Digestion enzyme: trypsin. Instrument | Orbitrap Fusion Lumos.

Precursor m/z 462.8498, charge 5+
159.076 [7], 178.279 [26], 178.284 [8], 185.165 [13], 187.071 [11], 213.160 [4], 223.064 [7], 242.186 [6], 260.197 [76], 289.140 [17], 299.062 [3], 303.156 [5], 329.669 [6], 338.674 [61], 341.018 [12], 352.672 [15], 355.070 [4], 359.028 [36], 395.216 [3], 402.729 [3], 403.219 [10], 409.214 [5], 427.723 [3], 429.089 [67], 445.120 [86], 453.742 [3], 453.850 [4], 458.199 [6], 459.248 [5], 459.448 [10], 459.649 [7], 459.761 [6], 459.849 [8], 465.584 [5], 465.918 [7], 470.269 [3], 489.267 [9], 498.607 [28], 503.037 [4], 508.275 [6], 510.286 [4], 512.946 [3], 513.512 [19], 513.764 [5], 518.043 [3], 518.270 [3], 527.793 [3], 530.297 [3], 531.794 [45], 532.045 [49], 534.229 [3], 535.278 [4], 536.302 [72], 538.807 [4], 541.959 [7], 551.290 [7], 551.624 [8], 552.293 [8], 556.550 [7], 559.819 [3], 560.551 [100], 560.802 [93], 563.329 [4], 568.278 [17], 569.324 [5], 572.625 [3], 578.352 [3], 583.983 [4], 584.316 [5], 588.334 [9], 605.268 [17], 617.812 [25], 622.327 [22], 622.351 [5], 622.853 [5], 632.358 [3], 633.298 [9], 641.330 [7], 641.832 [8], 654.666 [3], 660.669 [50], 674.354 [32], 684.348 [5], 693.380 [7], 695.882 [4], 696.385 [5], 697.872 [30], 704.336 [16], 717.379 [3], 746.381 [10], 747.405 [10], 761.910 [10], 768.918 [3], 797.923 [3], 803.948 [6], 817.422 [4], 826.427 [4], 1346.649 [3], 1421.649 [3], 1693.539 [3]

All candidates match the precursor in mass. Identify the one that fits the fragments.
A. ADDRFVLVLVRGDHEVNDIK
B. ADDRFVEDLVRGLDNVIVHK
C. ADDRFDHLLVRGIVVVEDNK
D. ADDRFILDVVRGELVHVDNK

A fits best. Matching the b and y ions to the spectrum gives 21 for A, 9 for B, 5 for C and 4 for D.

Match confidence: 99%
Marked peaks:
  260.197 y2 +IK
  489.267 y4 +ND
  588.334 y5 +V
  717.379 y6 +E
  427.723 y7(2+) +H
  641.330 y11(2+)
  697.872 y12(2+) +L
  465.584 y12(3+)
  747.405 y13(2+) +V
  498.607 y13(3+)
  803.948 y14(2+) +L
  536.302 y14(3+)
  569.324 y15(3+) +V
  187.071 b2 +AD
  458.199 b4 +DR
  605.268 b5 +F
  704.336 b6 +V
  352.672 b6(2+)
  817.422 b7 +L
  409.214 b7(2+)
  684.348 b18(3+)
  242.186 y2-H2O
  159.076 a2
  459.248 parent-H2O(5+)
  459.448 parent-NH3(5+)
  518.270 DRFV internal
  534.229 DDRF internal
  459.649 parent-NH3(5+) isotope
  459.849 parent-NH3(5+) 2nd isotope
  465.918 y12(3+) isotope
  641.832 y11(2+) isotope